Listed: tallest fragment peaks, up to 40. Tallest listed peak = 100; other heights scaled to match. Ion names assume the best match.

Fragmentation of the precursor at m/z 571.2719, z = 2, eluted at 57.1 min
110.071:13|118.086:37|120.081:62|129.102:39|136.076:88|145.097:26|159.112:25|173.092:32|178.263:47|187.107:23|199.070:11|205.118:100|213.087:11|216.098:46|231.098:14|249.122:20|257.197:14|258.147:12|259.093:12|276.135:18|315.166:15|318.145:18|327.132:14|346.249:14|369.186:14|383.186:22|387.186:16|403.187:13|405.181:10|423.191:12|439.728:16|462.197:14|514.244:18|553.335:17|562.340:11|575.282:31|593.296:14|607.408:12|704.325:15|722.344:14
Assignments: 118.086 -> y1 +V; 205.118 -> y2 +S; 173.092 -> b2 +AT; 423.191 -> b4 +YS; 593.296 -> b6 +GL; 722.344 -> b7 +E; 187.107 -> y2-H2O; 315.166 -> y3-H2O; 403.187 -> y4-NH3; 318.145 -> b3-H2O; 405.181 -> b4-H2O; 462.197 -> b5-H2O; 575.282 -> b6-H2O; 704.325 -> b7-H2O; 145.097 -> a2; 216.098 -> internal-SQ; 258.147 -> internal-SGL; 387.186 -> internal-SGLE; 136.076 -> immonium Y
Best match: ATYSGLESQSV
Match confidence: firm
Not ruled out: none found
Modified residues: none; Precursor mass error: -0.6 ppm; Cleavages seen: 6 of 10; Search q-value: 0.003; From protein: Heterogeneous nuclear ribonucleoprotein F (HNRNPF, P52597); Location: 387-397; Organism: Homo sapiens; Stretches of unproven order: A1-T2, Y3-S4, G5-L6, S8-Q9

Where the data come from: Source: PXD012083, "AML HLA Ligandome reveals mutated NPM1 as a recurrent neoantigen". The sample was sourced from Homo sapiens. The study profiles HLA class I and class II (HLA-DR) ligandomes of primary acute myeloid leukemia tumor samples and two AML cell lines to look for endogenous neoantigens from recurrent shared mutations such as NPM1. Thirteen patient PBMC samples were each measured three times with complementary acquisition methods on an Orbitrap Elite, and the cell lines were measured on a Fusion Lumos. The sample: clinical group: acute myeloid leukemia; extract: HLA-bound peptides (immunoprecipitation). Enzyme field: none; sample not digested. Ions fragmented via HCD.